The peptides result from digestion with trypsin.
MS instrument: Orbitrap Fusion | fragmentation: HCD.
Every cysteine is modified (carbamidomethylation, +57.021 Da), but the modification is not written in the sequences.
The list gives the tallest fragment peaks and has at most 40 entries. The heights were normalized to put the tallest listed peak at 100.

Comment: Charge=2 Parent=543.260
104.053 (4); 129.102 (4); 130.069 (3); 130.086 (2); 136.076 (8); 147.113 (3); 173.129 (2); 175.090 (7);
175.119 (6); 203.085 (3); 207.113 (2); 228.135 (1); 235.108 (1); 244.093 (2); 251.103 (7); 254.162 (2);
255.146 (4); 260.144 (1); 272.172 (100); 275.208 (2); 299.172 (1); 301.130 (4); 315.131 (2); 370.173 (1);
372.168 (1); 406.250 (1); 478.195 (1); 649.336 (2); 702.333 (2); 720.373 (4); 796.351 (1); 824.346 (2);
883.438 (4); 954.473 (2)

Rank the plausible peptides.
MAYANEMKK [99%]

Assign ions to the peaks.
imm. M (104.053), y1-18 (129.102), y1-17 (130.086), imm. Y (136.076), y1 (147.113), a2 (175.090), b2 (203.085), y2 (275.208), int(ANE) (315.131), y3 (406.250), int(YANE) (478.195), y5 (649.336), y6 (720.373), y7 (883.438), y8 (954.473)